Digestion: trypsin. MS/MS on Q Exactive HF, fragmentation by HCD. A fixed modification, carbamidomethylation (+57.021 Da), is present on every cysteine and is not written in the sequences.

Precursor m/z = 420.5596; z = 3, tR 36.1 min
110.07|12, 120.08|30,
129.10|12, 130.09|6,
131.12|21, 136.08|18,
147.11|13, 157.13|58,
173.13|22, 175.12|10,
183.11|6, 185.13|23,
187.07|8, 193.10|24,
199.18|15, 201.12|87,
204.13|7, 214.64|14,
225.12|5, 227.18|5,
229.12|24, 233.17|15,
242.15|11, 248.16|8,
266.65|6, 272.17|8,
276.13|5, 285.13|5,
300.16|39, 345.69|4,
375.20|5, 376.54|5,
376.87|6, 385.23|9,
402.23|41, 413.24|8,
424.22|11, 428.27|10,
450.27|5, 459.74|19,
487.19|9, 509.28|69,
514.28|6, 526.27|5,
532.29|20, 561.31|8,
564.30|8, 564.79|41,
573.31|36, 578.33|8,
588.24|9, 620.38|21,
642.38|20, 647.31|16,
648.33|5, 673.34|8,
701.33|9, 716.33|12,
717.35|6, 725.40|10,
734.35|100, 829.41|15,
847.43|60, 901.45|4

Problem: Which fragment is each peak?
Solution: 147.11 -> y1 +K, 248.16 -> y2 +T, 532.29 -> y4 +FH, 266.65 -> y4 2+, 647.31 -> y5 +D, 734.35 -> y6 +S, 847.43 -> y7 +I, 424.22 -> y7 2+, 185.13 -> b2 +LA, 300.16 -> b3 +D, 413.24 -> b4 +I, 129.10 -> y1-H2O, 130.09 -> y1-NH3, 514.28 -> y4-H2O, 716.33 -> y6-H2O, 829.41 -> y7-H2O, 564.79 -> y10-H2O 2+, 157.13 -> a2, 173.13 -> int IS-CO, 183.11 -> int IS-H2O, 187.07 -> int AD, 199.18 -> int II-CO, 201.12 -> int IS, 227.18 -> int II, 229.12 -> int DI, 285.13 -> int FH, 487.19 -> int SDFH, 110.07 -> H immonium, 120.08 -> F immonium

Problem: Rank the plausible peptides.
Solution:
* LADIISDFHTK, 99%

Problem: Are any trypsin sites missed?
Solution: No, none.

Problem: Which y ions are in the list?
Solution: y1, y2, y4, y5, y6 and y7.

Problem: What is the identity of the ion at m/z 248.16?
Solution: Peak at m/z 248.16, assigned y2: the last 2 residues (TK), charge 1+.

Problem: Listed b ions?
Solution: b2, b3 and b4.